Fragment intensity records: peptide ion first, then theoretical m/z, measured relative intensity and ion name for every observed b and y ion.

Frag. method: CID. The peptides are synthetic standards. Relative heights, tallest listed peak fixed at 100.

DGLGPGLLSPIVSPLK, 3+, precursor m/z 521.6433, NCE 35
(147.1128 1) y1+,(173.0557 2) b2+,(179.1284 1) y3++,(222.6445 1) y4++,(272.1787 1) y5++,(286.1397 22) b3+,(328.7207 1) y6++,(343.1612 11) b4+,(357.2496 1) y3+,(377.2471 1) y7++
(420.7631 4) y8++,(440.2140 1) b5+,(444.2816 1) y4+,(477.3051 4) y9++,(497.2354 1) b6+,(533.8472 1) y10++,(543.3501 1) y5+,(610.8843 25) y12++,(639.3950 100) y13++,(656.4341 1) y6+
(695.9371 14) y14++,(723.4036 1) b8+,(724.4478 1) y15++,(753.4869 1) y7+,(810.4356 1) b9+,(840.5189 1) y8+,(907.4883 1) b10+,(953.6030 1) y9+,(1119.6409 1) b12+

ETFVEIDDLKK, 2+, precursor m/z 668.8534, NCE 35
(231.0975 2) b2+,(275.2078 3) y2+,(366.2185 1) y6++,(378.1660 9) b3+,(388.2918 10) y3+,(430.7398 1) y7++,(477.2344 8) b4+,(480.2740 8) y8++,(503.3188 21) y4+,(553.8082 50) y9++
(595.8006 1) b10++,(604.3321 18) y10++,(606.2770 8) b5+,(618.3457 34) y5+,(719.3610 5) b6+,(731.4298 46) y6+,(834.3880 8) b7+,(860.4724 100) y7+,(949.4149 8) b8+,(959.5408 39) y8+
(1062.4990 6) b9+,(1106.6093 20) y9+,(1190.5940 4) b10+,(1207.6569 1) y10+

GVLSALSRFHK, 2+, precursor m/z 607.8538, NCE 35
(270.1812 8) b3+,(284.1717 13) y2+,(357.2133 6) b4+,(392.7374 2) b8++,(394.2323 2) y6++,(428.2504 16) b5+,(429.7509 6) y7++,(431.2401 13) y3+,(466.2716 10) b9++,(473.2669 35) y8++
(529.8089 50) y9++,(534.8011 100) b10++,(541.3344 8) b6+,(579.3431 3) y10++,(587.3412 21) y4+,(628.3665 3) b7+,(674.3733 59) y5+,(784.4676 38) b8+,(787.4573 55) y6+,(858.4944 31) y7+
(931.5359 79) b9+,(945.5265 45) y8+,(1058.6106 11) y9+,(1068.5948 70) b10+

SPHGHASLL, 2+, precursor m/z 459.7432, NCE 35
(132.1019 1) y1+,(185.0921 1) b2+,(245.1860 5) y2+,(258.6193 1) b5++,(294.1379 1) b6++,(299.1714 1) y6++,(322.1510 1) b3+,(332.2180 1) y3+,(337.6539 2) b7++,(367.7008 100) y7++
(379.1725 1) b4+,(394.1959 35) b8++,(403.2551 3) y4+,(416.2272 1) y8++,(516.2314 1) b5+,(540.3140 1) y5+,(587.2685 2) b6+,(597.3355 2) y6+,(674.3005 4) b7+,(734.3944 3) y7+
(787.3846 2) b8+,(831.4471 1) y8+

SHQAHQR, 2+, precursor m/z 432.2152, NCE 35
(175.1190 16) y1+,(225.0982 71) b2+,(256.1404 1) y4++,(281.1300 1) b5++,(303.1775 15) y2+,(320.1697 3) y5++,(345.1593 2) b6++,(353.1568 21) b3+,(388.6992 27) y6++,(424.1939 85) b4+
(440.2365 16) y3+,(511.2736 44) y4+,(561.2528 9) b5+,(639.3322 100) y5+,(689.3114 8) b6+,(776.3911 1) y6+

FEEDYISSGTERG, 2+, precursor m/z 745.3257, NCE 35
(232.1404 1) y2+,(277.1183 10) b2+,(303.6457 1) y6++,(347.1617 1) y7++,(361.1830 2) y3+,(403.7038 1) y8++,(406.1609 7) b3+,(462.2307 5) y4+,(485.2354 1) y9++,(519.2521 22) y5+
(521.1878 11) b4+,(606.2842 27) y6+,(607.2702 11) y11++,(671.7915 2) y12++,(684.2512 19) b5+,(693.3162 100) y7+,(707.8097 14) b12++,(797.3352 29) b6+,(806.4003 42) y8+,(884.3672 8) b7+
(969.4636 14) y9+,(971.3993 5) b8+,(1028.4208 2) b9+,(1084.4906 13) y10+,(1129.4684 1) b10+,(1213.5331 20) y11+,(1258.5110 1) b11+,(1342.5757 1) y12+

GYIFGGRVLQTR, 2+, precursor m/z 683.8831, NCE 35
(221.0921 42) b2+,(276.1666 21) y2+,(334.1761 63) b3+,(376.1979 4) b7++,(404.2252 30) y3+,(415.2538 8) y7++,(443.7645 21) y8++,(481.2445 4) b4+,(482.2742 7) b9++,(517.2987 100) y9++
(517.3093 100) y4+,(538.2660 5) b5+,(573.8408 43) y10++,(595.2875 3) b6+,(596.8273 3) b11++,(616.3777 96) y5+,(655.3724 44) y11++,(751.3886 47) b7+,(772.4788 3) y6+,(829.5002 4) y7+
(850.4570 29) b8+,(886.5217 17) y8+,(963.5411 65) b9+,(1033.5901 9) y9+,(1091.5996 63) b10+,(1146.6742 5) y10+,(1192.6473 64) b11+

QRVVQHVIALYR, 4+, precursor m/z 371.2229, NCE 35
(143.0871 1) b2++,(169.5948 2) y2++,(175.1190 7) y1+,(192.6213 1) b3++,(226.1368 10) y3++,(242.1555 4) b4++,(250.1453 1) b6+++,(261.6554 5) y4++,(283.1681 4) b7+++,(285.1670 2) b2+
(318.1974 6) y5++,(320.8628 16) b8+++,(338.1823 64) y2+,(344.5418 14) b9+++,(374.7143 3) b6++,(382.2365 1) b10+++,(384.2354 2) b3+,(399.9083 1) y10+++,(424.2485 44) b7++,(436.2610 2) y7++
(436.5909 2) b11+++,(451.2664 26) y3+,(451.9420 8) y11+++,(480.7905 22) b8++,(483.3038 2) b4+,(500.2903 6) y8++,(516.3091 100) b9++,(522.3035 42) y4+,(549.8246 2) y9++,(572.8511 4) b10++
(599.3588 1) y10++,(611.3624 1) b5+,(635.3875 7) y5+,(654.3828 1) b11++,(734.4559 1) y6+,(748.4213 1) b6+,(871.5148 1) y7+

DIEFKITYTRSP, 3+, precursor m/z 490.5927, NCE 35
(180.1055 1) y3++,(203.1026 1) y2+,(229.1183 7) b2+,(230.6293 1) y4++,(312.1610 2) y5++,(317.1658 1) b5++,(358.1609 2) b3+,(359.2037 1) y3+,(362.6848 2) y6++,(419.2269 1) y7++
(424.2316 2) b7++,(460.2514 4) y4+,(483.2744 1) y8++,(505.2293 1) b4+,(505.7633 1) b8++,(556.8086 8) y9++,(621.3299 100) y10++,(623.3148 5) y5+,(633.3243 1) b5+,(634.3377 1) b10++
(677.8537 2) b11++,(677.8719 2) y11++,(724.3624 1) y6+,(746.4083 1) b6+,(837.4465 1) y7+,(847.4560 1) b7+,(965.5414 1) y8+,(1010.5193 1) b8+,(1112.6099 1) y9+

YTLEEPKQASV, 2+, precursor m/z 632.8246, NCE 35
(205.1183 21) y2+,(265.1183 27) b2+,(276.1554 4) y3+,(315.1845 5) y6++,(378.2024 4) b3+,(404.2140 17) y4+,(444.2271 3) y8++,(495.2505 7) b8++,(500.7691 51) y9++,(507.2449 51) b4+
(530.7691 17) b9++,(532.3090 12) y5+,(551.2930 19) y10++,(574.2852 100) b10++,(636.2875 9) b5+,(733.3403 5) b6+,(758.4043 91) y7+,(861.4352 9) b7+,(887.4469 67) y8+,(989.4938 24) b8+
(1000.5309 73) y9+,(1060.5310 73) b9+,(1101.5786 5) y10+,(1147.5630 20) b10+

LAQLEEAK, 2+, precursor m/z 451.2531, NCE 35
(147.1128 4) y1+,(185.1284 30) b2+,(218.1499 11) y2+,(238.6212 1) y4++,(295.1632 1) y5++,(313.1870 23) b3+,(347.1925 12) y3+,(359.1925 58) y6++,(394.7111 6) y7++,(426.2711 13) b4+
(476.2351 30) y4+,(555.3137 5) b5+,(589.3192 67) y5+,(684.3563 7) b6+,(717.3777 100) y6+,(755.3934 8) b7+,(788.4149 21) y7+